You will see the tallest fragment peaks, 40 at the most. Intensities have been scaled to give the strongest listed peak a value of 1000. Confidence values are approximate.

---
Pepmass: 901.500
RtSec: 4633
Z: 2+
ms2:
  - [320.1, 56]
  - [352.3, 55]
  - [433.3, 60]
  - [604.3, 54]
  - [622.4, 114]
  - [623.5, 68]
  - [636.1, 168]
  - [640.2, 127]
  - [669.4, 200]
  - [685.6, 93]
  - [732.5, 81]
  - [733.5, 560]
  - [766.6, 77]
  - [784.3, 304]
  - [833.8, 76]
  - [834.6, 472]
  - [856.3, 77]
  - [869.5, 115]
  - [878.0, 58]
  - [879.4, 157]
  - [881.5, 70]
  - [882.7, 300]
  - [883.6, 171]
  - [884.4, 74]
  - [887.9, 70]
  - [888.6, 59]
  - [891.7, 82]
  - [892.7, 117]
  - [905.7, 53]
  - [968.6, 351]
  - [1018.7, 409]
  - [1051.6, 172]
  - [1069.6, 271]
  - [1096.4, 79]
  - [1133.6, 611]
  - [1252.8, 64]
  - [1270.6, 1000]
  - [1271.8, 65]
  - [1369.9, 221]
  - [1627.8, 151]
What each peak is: {"y6": 733.5, "y7 +T": 834.6, "y8 +A": 905.7, "y9 +I": 1018.7, "y10 +D": 1133.6, "y11 +H": 1270.6, "y11(2+)": 636.1, "y12 +V": 1369.9, "y12(2+)": 685.6, "b3 +YGV": 320.1, "b4 +I": 433.3, "b6 +VH": 669.4, "b7 +D": 784.3, "b9 +IA": 968.6, "b10 +T": 1069.6, "y8-NH3": 888.6, "b7-H2O": 766.6, "b8-H2O": 879.4, "b10-H2O": 1051.6, "a8": 869.5, "p-H2O(2+)": 892.7, "y11 isotope": 1271.8}
Likeliest peptide: YGVIVHDIATPNLIDR[+6.0201] (very strong)
PTMs: a heavy SILAC label on R16
Chemical formula: C75[13C]6H130N22O24
Calculated monoisotopic mass: 1800.9830 Da
Matched intensity: 76%
Taxon: Saccharomyces cerevisiae
Precursor neutral mass: 1800.985 Da

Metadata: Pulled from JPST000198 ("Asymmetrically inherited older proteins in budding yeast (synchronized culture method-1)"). Sample: Saccharomyces cerevisiae. Sample conditions: material: mother cells; treatment: alpha-factor synchronization; time: one cell cycle after G1 release; fraction: fraction 8. The proteins underwent trypsin digestion. Measurements were performed with LTQ Orbitrap as the instrument. Fragments were measured at unit resolution, so match them within 0.5 m/z.